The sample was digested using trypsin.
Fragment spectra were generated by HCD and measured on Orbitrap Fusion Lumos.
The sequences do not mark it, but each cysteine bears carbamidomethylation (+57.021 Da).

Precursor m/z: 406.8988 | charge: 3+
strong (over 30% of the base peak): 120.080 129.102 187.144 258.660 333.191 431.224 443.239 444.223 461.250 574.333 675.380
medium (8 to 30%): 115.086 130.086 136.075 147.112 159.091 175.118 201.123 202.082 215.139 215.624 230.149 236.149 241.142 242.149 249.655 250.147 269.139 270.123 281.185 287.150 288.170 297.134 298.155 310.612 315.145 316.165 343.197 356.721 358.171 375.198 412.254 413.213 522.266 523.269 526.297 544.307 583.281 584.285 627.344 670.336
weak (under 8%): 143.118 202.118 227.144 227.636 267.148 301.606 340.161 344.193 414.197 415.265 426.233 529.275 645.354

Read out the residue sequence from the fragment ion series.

The 3+ precursor ion, m/z 406.8988, has neutral mass 1217.675 Da.

y series | from C-terminus | start H2O + H+ (19.018):
y1 147.112: +128.094 = K
y2 333.191: +186.079 = W
y3 461.250: +128.059 = Q
y4 574.333: +113.083 = L/I
y5 675.380: +101.047 = T
Gap from the last y ion to MH+: 543.30 = a stretch that the mass alone does not identify

The b series goes from the N-terminus, and its starting value is a proton (1.007):
b2 230.149: +229.142 = maybe K + T; order not shown
b3 344.193: +114.044 = N
b4 431.224: +87.031 = S
b5 544.307: +113.083 = L/I
b6 645.354: +101.047 = T

Putting the steps together: [229.142]NSLTLQWK. This is not a full sequence. Leu and Ile weigh the same, so both are written L.

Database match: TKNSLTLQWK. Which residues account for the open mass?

The gap of 229.142 is TK, calculated 229.143.
The whole peptide comes to 1217.677 Da, against 1217.675 measured.

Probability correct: 0.99
Ions assigned: 129.102 (y1-H2O), 130.086 (y1-NH3), 147.112 (y1), 159.091 (imm. W), 187.144 (internal LT-CO), 201.123 (internal SL), 202.082 (internal NS), 215.139 (internal LT), 230.149 (b2), 242.149 (internal LQ), 287.150 (internal QW-CO), 315.145 (internal QW), 316.165 (y2-NH3), 333.191 (y2), 343.197 (internal TLQ), 344.193 (b3), 413.213 (b4-H2O), 414.197 (b4-NH3), 431.224 (b4), 443.239 (y3-H2O), 444.223 (y3-NH3), 461.250 (y3), 526.297 (b5-H2O), 529.275 (internal TLQW), 544.307 (b5), 574.333 (y4), 627.344 (b6-H2O), 645.354 (b6), 675.380 (y5)